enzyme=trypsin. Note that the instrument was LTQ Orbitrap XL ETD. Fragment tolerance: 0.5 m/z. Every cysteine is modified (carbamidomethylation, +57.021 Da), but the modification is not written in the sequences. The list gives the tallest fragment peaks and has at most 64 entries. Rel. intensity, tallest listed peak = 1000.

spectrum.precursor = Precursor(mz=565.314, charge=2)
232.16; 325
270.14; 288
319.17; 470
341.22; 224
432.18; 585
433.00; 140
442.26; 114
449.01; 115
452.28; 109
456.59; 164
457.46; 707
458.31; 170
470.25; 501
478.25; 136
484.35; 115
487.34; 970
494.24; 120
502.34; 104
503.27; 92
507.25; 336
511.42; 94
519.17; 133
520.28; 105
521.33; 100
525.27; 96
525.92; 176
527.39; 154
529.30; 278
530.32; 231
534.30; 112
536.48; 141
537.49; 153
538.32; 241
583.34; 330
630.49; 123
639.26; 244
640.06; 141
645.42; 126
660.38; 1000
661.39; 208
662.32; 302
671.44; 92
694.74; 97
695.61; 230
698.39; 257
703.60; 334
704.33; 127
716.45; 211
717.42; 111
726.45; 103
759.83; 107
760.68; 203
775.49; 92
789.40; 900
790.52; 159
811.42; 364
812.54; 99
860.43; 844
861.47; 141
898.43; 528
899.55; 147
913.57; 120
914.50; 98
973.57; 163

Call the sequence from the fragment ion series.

The neutral mass calculated from the precursor m/z 565.314 and charge 2+ is 1128.613 Da.

Reading from the C-terminal end, the y series starts at water plus a proton (19.018):
y2 232.16: +213.14 = a gap that may be G + R, or N + V (this step gives no order)
y3 319.17: +87.01 = S
y4 432.18: +113.01 = L/I
y6 660.38: +228.20 = a gap that may be D + L/I, or E + V, or M + P, or N + N (this step gives no order)
y7 789.40: +129.02 = E
y8 860.43: +71.03 = A
y9 973.57: +113.14 = L/I
From the last y ion to the intact peptide (MH+): 156.05 = a gap that may be R, or G + V (this step gives no order)

b ions in order from the N-terminus, measured from a proton (1.007):
b 270.14: +269.13 = a gap that may be L/I + R (this step gives no order)
b 341.22: +71.08 = A
b 470.25: +129.03 = E
b 583.34: +113.09 = L/I
b 698.39: +115.05 = D
b 811.42: +113.03 = L/I
b 898.43: +87.01 = S
Subtracting water and the last b ion from MH+: 213.18 = a gap that may be G + R, or N + V (this step gives no order)

Putting the steps together: <gap 156.05>LAELDLS<gap 213.14>. This is not a full sequence. Leu and Ile weigh the same, so both are written L.

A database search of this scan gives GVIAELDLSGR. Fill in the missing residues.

156.05 = GV (calculated 156.090)
213.14 = GR (calculated 213.123)
Calculated mass 1128.614 Da; observed 1128.613 Da.

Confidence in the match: very strong
Peak labels: 232.16 is y2 +GR, 319.17 is y3 +S, 432.18 is y4 +L, 660.38 is y6 +LD, 789.40 is y7 +E, 860.43 is y8 +A, 973.57 is y9 +I, 487.34 is y9++, 270.14 is b3 +GVI, 341.22 is b4 +A, 470.25 is b5 +E, 583.34 is b6 +L, 698.39 is b7 +D, 811.42 is b8 +L, 898.43 is b9 +S, 529.30 is y5-H2O, 452.28 is b5-H2O, 433.00 is y4 13C, 661.39 is y6 13C, 790.52 is y7 13C, 812.54 is b8 13C, 861.47 is y8 13C, 899.55 is b9 13C